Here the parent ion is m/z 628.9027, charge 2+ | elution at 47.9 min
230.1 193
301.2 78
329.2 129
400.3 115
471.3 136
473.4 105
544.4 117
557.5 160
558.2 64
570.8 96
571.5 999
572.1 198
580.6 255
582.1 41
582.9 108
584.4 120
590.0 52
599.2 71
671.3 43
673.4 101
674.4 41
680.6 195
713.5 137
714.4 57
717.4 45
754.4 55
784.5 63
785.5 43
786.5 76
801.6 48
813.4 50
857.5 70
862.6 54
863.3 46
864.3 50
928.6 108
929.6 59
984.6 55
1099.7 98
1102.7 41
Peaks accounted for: y2 473.4 | y3 544.4 | y4 673.4 | y5 786.5 | y6 857.5 | y7 928.6 | b1 329.2 | b2 400.3 | b3 471.3 | b4 584.4 | b5 713.5 | b6 784.5 | b7^2+ 571.5 | a1 301.2 | y4 isotope 674.4 | b5 isotope 714.4 | y7 isotope 929.6
Best candidate: (+229.16)-VAALEAK(+229.16)P
Probability correct: 99%
Modified residues: a TMT 6/10/11-plex tag on the N-terminus and a TMT 6/10/11-plex tag on K7
Formula: C52[13C]8H103N11[15N]2O15
Calculated mass: 1255.7906 Da
Precursor neutral mass: 1255.791 Da
Residues the ladder does not order: none

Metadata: Source species: Pelagomonas calceolata. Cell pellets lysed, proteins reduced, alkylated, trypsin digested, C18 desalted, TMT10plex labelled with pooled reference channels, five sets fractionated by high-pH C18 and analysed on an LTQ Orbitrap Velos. Conditions of this sample: strain: CCMP1756; material: cells; medium: Aquil synthetic seawater; mixed conditions: iron replete, deplete and resupply at high and low light, day and night, plus pooled reference; fraction: 3. The digesting enzyme was trypsin. Spectra from LTQ Orbitrap Velos, fragmentation method CID. The fragment scans are low resolution (about ±0.5 m/z).